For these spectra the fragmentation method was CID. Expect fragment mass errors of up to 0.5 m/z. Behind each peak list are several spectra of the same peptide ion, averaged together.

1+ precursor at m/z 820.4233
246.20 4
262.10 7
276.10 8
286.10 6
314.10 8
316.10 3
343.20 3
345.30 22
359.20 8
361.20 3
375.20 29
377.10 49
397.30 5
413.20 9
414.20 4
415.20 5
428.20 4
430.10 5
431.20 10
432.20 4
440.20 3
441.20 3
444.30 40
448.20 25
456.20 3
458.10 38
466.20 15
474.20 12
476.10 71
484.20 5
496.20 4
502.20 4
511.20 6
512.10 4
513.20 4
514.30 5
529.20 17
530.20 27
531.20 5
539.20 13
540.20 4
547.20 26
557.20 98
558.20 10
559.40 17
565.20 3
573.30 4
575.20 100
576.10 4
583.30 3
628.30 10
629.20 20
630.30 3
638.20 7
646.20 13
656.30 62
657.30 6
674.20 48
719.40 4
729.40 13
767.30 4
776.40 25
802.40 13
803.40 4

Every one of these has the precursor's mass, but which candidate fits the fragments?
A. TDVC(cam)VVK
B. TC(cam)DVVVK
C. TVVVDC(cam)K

The answer is B.

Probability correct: 99%
Labelled peaks:
ion	m/z
y3 +VVK	345.30
y4 +V	444.30
y5 +D	559.40
b3 +TC(cam)D	377.10
b4 +V	476.10
b5 +V	575.20
b6 +V	674.20
b4-18	458.10
b5-18	557.20
b6-18	656.30
a4	448.20
a5	547.20
a6	646.20
parent-18	802.40
b5-18 iso1	558.20
b5 iso1	576.10
b6-18 iso1	657.30